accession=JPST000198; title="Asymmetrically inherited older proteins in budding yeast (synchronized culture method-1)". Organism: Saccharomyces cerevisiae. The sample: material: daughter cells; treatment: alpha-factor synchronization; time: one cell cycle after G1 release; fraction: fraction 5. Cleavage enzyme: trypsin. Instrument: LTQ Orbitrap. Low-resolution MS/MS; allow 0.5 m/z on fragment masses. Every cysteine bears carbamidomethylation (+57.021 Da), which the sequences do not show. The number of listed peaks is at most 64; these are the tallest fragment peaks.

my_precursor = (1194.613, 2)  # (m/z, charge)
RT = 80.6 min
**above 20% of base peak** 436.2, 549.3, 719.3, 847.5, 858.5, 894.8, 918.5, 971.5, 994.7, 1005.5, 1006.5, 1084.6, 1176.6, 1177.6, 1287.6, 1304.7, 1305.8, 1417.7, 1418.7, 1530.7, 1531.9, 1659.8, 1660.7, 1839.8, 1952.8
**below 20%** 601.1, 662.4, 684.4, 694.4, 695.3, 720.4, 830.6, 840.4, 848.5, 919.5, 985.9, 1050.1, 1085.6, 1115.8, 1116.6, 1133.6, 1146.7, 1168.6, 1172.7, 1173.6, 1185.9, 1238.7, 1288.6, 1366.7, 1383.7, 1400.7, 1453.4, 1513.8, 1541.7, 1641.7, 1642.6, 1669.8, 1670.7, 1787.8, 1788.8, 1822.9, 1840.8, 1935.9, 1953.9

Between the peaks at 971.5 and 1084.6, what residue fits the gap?
That is a gap of 113.1, so it matches leucine or isoleucine (L/I) (residue mass 113.1).

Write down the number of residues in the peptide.
Residue count: 22.

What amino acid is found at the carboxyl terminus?
Arginine, i.e. R.

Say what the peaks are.
1304.7 y12 | 1417.7 y13 | 1005.5 y9 | 1530.7 y14 | 1659.8 y15 | 719.3 y6 | 1305.8 y12 isotope | 549.3 y4 | 1084.6 b10 | 847.5 y7 | 1660.7 y15 isotope | 918.5 y8 | 1531.9 y14 isotope | 858.5 b8 | 894.8 y16^2+ | 994.7 y18^2+ | 436.2 y3 | 1418.7 y13 isotope | 971.5 b9 | 1952.8 b19 | 1839.8 b18 | 1287.6 y12-17 | 1006.5 y9 isotope | 1133.6 y10 | 1172.7 y11-18 | 840.4 b8-18 | 1669.8 b16 | 1840.8 b18 isotope | 1173.6 y11-18 isotope | 1953.9 b19 isotope | 1115.8 y20^2+ | 1787.8 y16 | 1400.7 y13-17 | 1383.7 b13 | 1935.9 b19-17 | 1670.7 b16 isotope | 1366.7 b13-17 | 830.6 y15^2+ or a8 | 720.4 y6 isotope | 1513.8 y14-17 or a15 | 1085.6 b10 isotope | 919.5 y8 isotope | 1822.9 b18-17 | 662.4 y5 | 1050.1 y19-18^2+ | 601.1 b6 | 1788.8 y16 isotope | 1541.7 b15 | 1288.6 y12-17 isotope | 1238.7 b12-17 | 1185.9 prec-18^2+ | 848.5 y7 isotope

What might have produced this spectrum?
SALEAEKELLNGQSAQGIITCR, very high

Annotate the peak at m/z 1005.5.
The ion observed at m/z 1005.5 is y9. It represents the last 9 residues (SAQGIITCR), charge 1+.

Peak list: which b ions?
b6, b8, b9, b10, b13, b15, b16, b18 and b19.